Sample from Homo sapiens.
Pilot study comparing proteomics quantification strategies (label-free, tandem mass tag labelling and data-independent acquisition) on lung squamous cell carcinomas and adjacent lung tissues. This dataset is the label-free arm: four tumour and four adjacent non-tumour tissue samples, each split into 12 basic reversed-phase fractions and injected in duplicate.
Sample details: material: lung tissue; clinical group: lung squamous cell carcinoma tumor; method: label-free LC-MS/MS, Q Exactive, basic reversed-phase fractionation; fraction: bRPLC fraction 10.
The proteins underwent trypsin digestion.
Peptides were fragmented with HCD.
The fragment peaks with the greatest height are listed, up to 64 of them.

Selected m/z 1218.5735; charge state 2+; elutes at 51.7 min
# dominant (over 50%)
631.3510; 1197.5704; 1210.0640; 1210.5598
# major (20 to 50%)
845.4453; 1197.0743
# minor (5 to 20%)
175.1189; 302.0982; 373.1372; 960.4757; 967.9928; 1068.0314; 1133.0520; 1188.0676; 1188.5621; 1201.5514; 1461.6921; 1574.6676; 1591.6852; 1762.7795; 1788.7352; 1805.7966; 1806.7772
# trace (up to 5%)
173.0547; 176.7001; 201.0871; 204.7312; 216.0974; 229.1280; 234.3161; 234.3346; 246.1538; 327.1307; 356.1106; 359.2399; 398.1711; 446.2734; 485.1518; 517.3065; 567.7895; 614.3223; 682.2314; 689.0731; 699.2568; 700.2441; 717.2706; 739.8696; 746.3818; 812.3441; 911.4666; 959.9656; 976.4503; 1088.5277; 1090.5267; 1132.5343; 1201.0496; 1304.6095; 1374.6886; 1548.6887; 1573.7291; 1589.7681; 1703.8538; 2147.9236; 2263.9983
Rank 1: [+43.0058]-EEAENTLQSFRQDVDNASLAR
Conf.: 99%
Modified residues: carbamylation on the N-terminus | Theoretical neutral mass: 2435.1313 Da | Mass error: +0.5 ppm | Intensity explained: 67% | Bonds covered: 16 of 20 | Source protein: Vimentin (VIM, P08670)
Assigned peaks:
- b1, 173.0547
- y1, 175.1189
- internal-EA, 201.0871
- internal-NT, 216.0974
- y2-NH3, 229.1280
- y2, 246.1538
- b2, 302.0982
- y3, 359.2399
- b3, 373.1372
- y4, 446.2734
- y5, 517.3065
- y6-NH3, 614.3223
- y6, 631.3510
- b6-H2O, 699.2568
- b6-NH3, 700.2441
- b6, 717.2706
- y13^2, 739.8696
- y7, 746.3818
- b7-H2O, 812.3441
- y8, 845.4453
- y9, 960.4757
- y17^2, 967.9928
- y19^2, 1068.0314
- y10, 1088.5277
- y20^2, 1132.5343
- precursor-NH3^2, 1210.0640
- precursor-NH3^2 isotope, 1210.5598
- y12-NH3, 1374.6886
- y13-NH3, 1461.6921
- b13-NH3, 1574.6676
- y14-NH3, 1589.7681
- b13, 1591.6852
- b15-NH3, 1788.7352
- b15, 1805.7966